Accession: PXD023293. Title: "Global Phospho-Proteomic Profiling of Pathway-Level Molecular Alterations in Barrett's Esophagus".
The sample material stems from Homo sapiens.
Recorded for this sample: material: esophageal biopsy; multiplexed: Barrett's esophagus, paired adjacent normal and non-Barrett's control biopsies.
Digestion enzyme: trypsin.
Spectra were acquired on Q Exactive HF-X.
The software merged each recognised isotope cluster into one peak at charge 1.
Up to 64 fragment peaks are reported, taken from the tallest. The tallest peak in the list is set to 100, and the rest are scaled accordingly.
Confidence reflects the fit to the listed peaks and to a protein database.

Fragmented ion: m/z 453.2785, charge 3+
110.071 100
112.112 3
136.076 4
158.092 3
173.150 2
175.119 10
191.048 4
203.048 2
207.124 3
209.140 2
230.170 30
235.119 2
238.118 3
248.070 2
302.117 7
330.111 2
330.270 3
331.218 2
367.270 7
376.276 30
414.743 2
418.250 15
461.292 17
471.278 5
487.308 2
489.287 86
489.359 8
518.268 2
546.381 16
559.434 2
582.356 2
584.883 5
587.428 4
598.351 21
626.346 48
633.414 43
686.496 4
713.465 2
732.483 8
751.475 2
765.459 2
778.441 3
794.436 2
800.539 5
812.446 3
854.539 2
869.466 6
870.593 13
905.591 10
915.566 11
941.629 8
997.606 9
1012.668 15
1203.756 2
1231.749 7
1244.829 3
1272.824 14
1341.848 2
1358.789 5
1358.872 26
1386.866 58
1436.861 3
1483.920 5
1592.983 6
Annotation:
y1 +K[TMT6plex] 376.276
y2 +I 489.359
y3 +G 546.381
y4 +S 633.414
y5 +V 732.483
b1 +[TMT6plex]-T 331.218
b2 +S 418.250
b3 +A 489.287
b4 +H 626.346
b6 +VS 812.446
b7 +G 869.466
b3-H2O 471.278
b6-H2O 794.436
a3 461.292
a4 598.351
H immonium 110.071
tag ion 230.170
Likeliest peptide: [TMT6plex]-TSAHVSGIK[TMT6plex]
Conf.: 0.99
Modified residues: a TMT 6/10/11-plex tag on the N-terminus and a TMT 6/10/11-plex tag on K9
Calculated monoisotopic mass: 1356.8131 Da
Error: +0.4 ppm
Matched intensity: 60%
Species: Homo sapiens
Precursor neutral mass: 1356.814 Da
Order not shown by the fragments: none